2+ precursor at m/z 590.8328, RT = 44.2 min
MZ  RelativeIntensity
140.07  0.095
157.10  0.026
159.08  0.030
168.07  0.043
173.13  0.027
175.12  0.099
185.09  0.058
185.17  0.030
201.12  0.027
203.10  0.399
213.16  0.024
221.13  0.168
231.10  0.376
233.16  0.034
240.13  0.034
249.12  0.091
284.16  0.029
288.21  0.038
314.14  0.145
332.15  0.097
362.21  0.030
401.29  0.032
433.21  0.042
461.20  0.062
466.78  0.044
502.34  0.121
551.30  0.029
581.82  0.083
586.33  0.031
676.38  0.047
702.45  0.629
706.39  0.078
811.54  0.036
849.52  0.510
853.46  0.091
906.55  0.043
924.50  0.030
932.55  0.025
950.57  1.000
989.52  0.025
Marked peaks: 173.13: internal LS-CO; 175.12: y1; 201.12: internal LS; 203.10: a2; 221.13: internal TF-CO; 231.10: b2; 249.12: internal TF; 288.21: y2; 314.14: b3-H2O; 332.15: b3; 362.21: internal TFL; 401.29: y3; 461.20: b4-H2O; 466.78: y8-H2O++; 502.34: y4; 581.82: precursor-H2O++; 702.45: y6; 849.52: y7; 932.55: y8-H2O; 950.57: y8
Proposed sequence: TETFLSTLIR, probability 99%
Formula: C53H89N13O17
Mass error: +0.9 ppm
Matched intensity: 82%
Bonds covered: 7 of 9
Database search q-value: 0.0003
Precursor neutral mass: 1179.651 Da

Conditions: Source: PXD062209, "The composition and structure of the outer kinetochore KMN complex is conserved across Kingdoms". Sample organism: Arabidopsis thaliana. Affinity purification coupled to mass spectrometry in Arabidopsis cell suspension cultures was used to define the composition of the outer kinetochore KMN complex in plants. DSN1, CSM1 (N- and C-terminal GSrhino fusions) and KNL1 (N-terminal fusion) served as baits, each purified in triplicate. Interactors were filtered against a large control AP-MS dataset of non-related baits. The sample: material: cell suspension culture; extract: GSrhino affinity purification, on-bead digest. enzyme=trypsin. Source instrument: Q Exactive.